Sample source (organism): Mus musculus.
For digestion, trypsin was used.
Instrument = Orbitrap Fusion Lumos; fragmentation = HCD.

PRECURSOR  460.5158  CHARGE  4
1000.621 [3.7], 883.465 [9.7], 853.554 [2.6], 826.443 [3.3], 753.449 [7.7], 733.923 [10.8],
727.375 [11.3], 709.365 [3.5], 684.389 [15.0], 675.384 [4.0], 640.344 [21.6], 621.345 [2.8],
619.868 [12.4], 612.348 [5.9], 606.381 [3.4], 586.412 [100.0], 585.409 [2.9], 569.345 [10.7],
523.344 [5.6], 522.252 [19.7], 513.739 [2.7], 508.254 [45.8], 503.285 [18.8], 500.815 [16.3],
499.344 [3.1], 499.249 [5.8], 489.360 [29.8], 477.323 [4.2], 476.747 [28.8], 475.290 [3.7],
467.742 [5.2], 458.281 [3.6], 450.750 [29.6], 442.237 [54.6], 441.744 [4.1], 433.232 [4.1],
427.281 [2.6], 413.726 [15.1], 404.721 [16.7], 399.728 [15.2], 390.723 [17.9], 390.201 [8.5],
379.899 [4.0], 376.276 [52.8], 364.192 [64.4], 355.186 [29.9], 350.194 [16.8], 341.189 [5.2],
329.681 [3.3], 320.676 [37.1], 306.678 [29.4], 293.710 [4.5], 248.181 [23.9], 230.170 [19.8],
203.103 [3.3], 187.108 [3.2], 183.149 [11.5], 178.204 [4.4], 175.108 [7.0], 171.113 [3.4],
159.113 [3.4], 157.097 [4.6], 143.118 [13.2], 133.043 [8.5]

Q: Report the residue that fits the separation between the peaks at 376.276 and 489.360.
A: Subtraction gives 113.084, which matches the residue mass of leucine or isoleucine (L/I) (113.084).

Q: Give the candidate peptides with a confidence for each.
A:
1) [+229.1629]-C[+57.0215]LHSVGC[+57.0215]PLPLK[+229.1629] (99%)

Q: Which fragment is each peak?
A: 376.276: y1; 489.360: y2; 586.412: y3; 293.710: y3(2+); 390.201: b1; 503.285: b2; 640.344: b3; 320.676: b3(2+); 727.375: b4; 364.192: b4(2+); 826.443: b5; 413.726: b5(2+); 883.465: b6; 442.237: b6(2+); 522.252: b7(2+); 709.365: b4-18; 355.186: b4-18(2+); 404.721: b5-18(2+); 433.232: b6-18(2+); 475.290: a2; 612.348: a3; 157.097: int(VG); 159.113: int(SV-28); 187.108: int(SV); 133.043: imm. C(cam); 230.170: intact tag

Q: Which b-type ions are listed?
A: b1, b2, b3, b4, b5, b6 and b7.

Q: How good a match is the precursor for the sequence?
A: +1.6 ppm, based on a calculated m/z of 460.5151.

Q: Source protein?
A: Phosphoenolpyruvate carboxykinase, cytosolic [GTP] (Pck1, Q9Z2V4), residues 192 to 203.

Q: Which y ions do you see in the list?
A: y1, y2 and y3.